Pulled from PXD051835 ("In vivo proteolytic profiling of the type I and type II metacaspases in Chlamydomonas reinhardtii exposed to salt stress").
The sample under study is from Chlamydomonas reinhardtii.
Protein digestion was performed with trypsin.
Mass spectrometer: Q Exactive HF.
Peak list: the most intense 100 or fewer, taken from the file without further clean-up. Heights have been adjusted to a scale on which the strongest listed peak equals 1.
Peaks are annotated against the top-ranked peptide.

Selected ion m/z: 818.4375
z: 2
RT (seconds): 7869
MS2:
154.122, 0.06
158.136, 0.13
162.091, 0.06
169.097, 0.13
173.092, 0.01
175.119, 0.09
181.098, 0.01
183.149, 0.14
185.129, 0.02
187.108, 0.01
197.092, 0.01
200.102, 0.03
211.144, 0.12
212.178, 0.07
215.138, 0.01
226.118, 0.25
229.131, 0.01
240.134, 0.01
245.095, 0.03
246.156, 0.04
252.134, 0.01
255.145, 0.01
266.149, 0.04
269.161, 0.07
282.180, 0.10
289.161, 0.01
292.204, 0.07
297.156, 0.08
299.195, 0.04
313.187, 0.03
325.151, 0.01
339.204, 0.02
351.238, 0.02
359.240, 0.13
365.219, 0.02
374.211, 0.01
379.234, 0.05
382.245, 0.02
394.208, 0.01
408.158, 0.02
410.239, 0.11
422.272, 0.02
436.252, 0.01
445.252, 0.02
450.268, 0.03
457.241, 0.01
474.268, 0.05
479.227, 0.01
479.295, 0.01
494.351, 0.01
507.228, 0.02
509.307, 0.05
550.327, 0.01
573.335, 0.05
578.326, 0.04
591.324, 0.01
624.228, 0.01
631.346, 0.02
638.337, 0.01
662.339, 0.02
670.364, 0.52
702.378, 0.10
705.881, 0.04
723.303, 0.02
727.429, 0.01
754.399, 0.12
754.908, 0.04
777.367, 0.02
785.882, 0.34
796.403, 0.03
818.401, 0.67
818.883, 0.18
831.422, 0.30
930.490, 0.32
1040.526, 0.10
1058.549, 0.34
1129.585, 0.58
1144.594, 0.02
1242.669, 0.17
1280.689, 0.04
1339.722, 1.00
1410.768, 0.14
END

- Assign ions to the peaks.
  y1 +R 175.119 | y2 +A 246.156 | y3 +I 359.240 | y4 +D 474.268 | y5 +V 573.335 | y6 +E 702.378 | y7 +E 831.422 | y8 +V 930.490 | y9 +Q 1058.549 | y10 +A 1129.585 | y11 +L 1242.669 | y12 +P 1339.722 | y12++ 670.364 | y13 +A 1410.768 | y13++ 705.881 | b3 +GAP 226.118 | b4 +A 297.156 | b5 +P 394.208 | b7 +LA 578.326 | y2-NH3 229.131 | y4-NH3 457.241 | b12-H2O 1144.594 | a4 269.161 | int AP 169.097 | int PL-CO 183.149 | int LA 185.129 | int AQ 200.102 | int PL 211.144 | int APA 240.134 | int PAP 266.149 | int APL 282.180 | int LAQ 313.187 | int PAPL 379.234 | int PLAQ 410.239 | int PAPLA 450.268 | int PLAQV 509.307

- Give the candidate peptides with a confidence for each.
  1) GAPAPLAQVEEVDIAR	firm

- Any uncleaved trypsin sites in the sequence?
  No missed sites.

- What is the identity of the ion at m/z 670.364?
  The peak at m/z 670.364 is the ion y12++, which here means the last 12 residues (PLAQVEEVDIAR), charge 2+.

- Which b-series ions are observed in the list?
  b3, b4, b5 and b7.

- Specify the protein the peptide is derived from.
  Low-CO2 inducible protein LCIC (LciC, Q75NZ1), residues 57 to 72.